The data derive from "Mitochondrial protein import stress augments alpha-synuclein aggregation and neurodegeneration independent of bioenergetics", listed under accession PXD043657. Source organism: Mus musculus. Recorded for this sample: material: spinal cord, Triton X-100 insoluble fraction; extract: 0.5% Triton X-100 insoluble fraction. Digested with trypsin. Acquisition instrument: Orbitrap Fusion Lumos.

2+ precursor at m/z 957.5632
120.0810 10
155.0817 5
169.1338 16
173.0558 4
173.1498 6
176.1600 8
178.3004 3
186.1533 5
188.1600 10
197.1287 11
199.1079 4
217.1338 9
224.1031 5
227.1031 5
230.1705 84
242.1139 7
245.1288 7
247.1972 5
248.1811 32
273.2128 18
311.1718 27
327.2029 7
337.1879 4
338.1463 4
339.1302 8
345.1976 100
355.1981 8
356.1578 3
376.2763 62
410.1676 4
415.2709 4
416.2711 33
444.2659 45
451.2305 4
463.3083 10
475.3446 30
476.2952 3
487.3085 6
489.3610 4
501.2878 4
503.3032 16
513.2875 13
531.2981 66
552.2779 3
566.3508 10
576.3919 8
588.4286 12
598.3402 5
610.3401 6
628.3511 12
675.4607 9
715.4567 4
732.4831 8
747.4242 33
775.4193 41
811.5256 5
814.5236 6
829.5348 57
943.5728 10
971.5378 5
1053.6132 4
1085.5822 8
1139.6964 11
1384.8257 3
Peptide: [+229.1629]-DVSPFPVNPGSIVK[+229.1629]
ID confidence: firm, 99%
Modified residues: a TMT 6/10/11-plex tag on the N-terminus and a TMT 6/10/11-plex tag on K14 | Theoretical neutral mass: 1913.1028 Da | Error: +4.7 ppm | Explained intensity: 80% | Bonds covered: 12 of 13 | From protein: Dedicator of cytokinesis protein 9 (Dock9, Q8BIK4) | Protein positions: 1193-1206 | Residues the ladder does not order: P6-V7
Peak identities:
120.0810 10 immonium F
155.0817 5 internal PG
169.1338 16 internal PV-CO
173.0558 4 ?
173.1498 6 ?
176.1600 8 ?
178.3004 3 ?
186.1533 5 ?
188.1600 10 ?
197.1287 11 internal PV
199.1079 4 ?
217.1338 9 internal PF-CO
224.1031 5 internal PGS-H2O
227.1031 5 ?
230.1705 84 tag ion
242.1139 7 internal PGS
245.1288 7 internal PF
247.1972 5 ?
248.1811 32 ?
273.2128 18 ?
311.1718 27 internal PVN
327.2029 7 ?
337.1879 4 ?
338.1463 4 ?
339.1302 8 ?
345.1976 100 b1+
355.1981 8 internal PGSI
356.1578 3 internal NPGS
376.2763 62 y1+
410.1676 4 ?
415.2709 4 ?
416.2711 33 a2+
444.2659 45 b2+
451.2305 4 ?
463.3083 10 ?
475.3446 30 y2+
476.2952 3 ?
487.3085 6 ?
489.3610 4 ?
501.2878 4 ?
503.3032 16 a3+
513.2875 13 b3-H2O+
531.2981 66 b3+
552.2779 3 internal PVNPGS
566.3508 10 ?
576.3919 8 ?
588.4286 12 y3+
598.3402 5 ?
610.3401 6 b4-H2O+
628.3511 12 b4+
675.4607 9 y4+
715.4567 4 y5-NH3+
732.4831 8 y5+
747.4242 33 a5+
775.4193 41 b5+
811.5256 5 y6-H2O+
814.5236 6 ?
829.5348 57 y6+
943.5728 10 y7+
971.5378 5 b7+
1053.6132 4 ?
1085.5822 8 b8+
1139.6964 11 y9+
1384.8257 3 ?